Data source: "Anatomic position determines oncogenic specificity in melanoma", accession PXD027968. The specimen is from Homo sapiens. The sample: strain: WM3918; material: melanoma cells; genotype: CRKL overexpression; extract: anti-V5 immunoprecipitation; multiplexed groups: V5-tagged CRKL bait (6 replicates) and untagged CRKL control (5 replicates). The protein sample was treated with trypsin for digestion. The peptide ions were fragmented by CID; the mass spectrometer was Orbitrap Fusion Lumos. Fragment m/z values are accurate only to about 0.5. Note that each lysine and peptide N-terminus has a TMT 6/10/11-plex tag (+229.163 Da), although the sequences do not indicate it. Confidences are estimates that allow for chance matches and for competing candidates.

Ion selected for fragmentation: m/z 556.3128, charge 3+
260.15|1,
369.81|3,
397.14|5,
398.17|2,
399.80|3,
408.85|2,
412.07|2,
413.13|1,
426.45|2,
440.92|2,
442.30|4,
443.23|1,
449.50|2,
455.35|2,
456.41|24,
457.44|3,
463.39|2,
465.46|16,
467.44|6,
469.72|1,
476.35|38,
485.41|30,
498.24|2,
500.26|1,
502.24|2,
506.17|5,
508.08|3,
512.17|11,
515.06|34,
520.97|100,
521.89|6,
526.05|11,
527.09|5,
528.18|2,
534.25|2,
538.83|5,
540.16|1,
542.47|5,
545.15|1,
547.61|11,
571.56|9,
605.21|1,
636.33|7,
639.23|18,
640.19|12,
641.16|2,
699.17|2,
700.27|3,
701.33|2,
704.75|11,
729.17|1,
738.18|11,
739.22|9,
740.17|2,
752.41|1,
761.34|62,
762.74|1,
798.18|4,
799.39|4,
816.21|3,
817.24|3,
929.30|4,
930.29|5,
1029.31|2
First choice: GLDVDSLVIEHIQ
Certainty: 99%
Formula: C71[13C]4H124N17[15N]O24; Precursor error: +1.5 ppm; Bond coverage: 7 of 12; Taxon: Homo sapiens; Peptide ends: one end was not made by the enzyme; Order taken from the database: G1-S6
Peaks accounted for:
y6++: 369.81
y3: 397.14
b7-H2O++: 456.41
b7++: 465.46
y4-H2O: 508.08
b3 or b8++: 515.06
y4: 526.05
b9++: 571.56
y5: 639.23
b11++: 704.75
y6: 738.18
b12++: 761.34
b6: 816.21
b7: 929.30